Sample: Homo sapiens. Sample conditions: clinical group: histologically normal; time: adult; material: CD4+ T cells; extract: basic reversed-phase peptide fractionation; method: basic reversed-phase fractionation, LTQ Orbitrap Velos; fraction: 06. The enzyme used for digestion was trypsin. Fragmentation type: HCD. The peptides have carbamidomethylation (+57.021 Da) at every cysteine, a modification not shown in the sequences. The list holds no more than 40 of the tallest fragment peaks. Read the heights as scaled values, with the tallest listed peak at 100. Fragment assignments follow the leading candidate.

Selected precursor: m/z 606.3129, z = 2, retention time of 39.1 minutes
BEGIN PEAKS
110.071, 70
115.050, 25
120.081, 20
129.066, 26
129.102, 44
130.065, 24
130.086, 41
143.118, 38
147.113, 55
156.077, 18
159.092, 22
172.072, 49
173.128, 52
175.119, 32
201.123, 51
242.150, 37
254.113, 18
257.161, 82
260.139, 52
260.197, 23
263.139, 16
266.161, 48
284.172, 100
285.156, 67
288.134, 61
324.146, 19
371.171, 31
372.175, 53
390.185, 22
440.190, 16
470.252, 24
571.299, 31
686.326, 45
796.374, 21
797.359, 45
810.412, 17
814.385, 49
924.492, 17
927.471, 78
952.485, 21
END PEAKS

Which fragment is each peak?
  147.113 y1
  284.172 y2
  470.252 y3
  571.299 y4
  686.326 y5
  814.385 y6
  927.471 y7
  115.050 b1
  172.072 b2
  285.156 b3
  129.102 y1-H2O
  130.086 y1-NH3
  266.161 y2-H2O
  796.374 y6-H2O
  797.359 y6-NH3
  257.161 a3
  242.150 internal IQ
  260.139 internal TW-CO
  288.134 internal TW
  324.146 internal WH
  110.071 immonium H
  159.092 immonium W

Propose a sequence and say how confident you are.
[Carbamyl]-AGIIQDTWHK
Probability: 99%

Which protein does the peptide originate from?
Ribosome-binding protein 1 (RRBP1, Q9P2E9), residues 678 to 687.

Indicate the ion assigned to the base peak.
m/z 284.172 is y2: the last 2 residues (HK), charge 1+.

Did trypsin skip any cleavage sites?
No.

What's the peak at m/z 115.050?
You are looking at b1 at m/z 115.050, which corresponds to the first residue (A), charge 1+.